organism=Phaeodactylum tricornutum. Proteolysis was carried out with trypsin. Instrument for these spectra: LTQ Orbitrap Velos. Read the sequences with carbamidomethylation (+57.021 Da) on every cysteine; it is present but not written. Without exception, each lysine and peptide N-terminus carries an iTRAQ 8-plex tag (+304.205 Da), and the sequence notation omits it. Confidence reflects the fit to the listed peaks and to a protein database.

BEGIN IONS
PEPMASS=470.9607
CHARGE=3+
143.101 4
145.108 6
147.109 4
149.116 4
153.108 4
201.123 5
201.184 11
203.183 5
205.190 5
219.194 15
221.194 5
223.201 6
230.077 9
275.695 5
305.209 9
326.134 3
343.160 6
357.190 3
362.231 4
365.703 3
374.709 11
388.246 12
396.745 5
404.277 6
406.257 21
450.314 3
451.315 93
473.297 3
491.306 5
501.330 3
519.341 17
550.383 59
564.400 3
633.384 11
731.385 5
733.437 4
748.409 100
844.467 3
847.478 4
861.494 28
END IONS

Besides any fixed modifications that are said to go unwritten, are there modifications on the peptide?
None.

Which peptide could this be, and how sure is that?
TLNDLVK
Confidence: very high
Other contenders: nothing close

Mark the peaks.
internal ND at 230.077; y2++ at 275.695; whole tag at 305.209; internal LND at 343.160; b1 at 406.257; y1 at 451.315; b2-H2O at 501.330; b2 at 519.341; y2 at 550.383; b3 at 633.384; b4-NH3 at 731.385; b4 at 748.409; b5-NH3 at 844.467; b5 at 861.494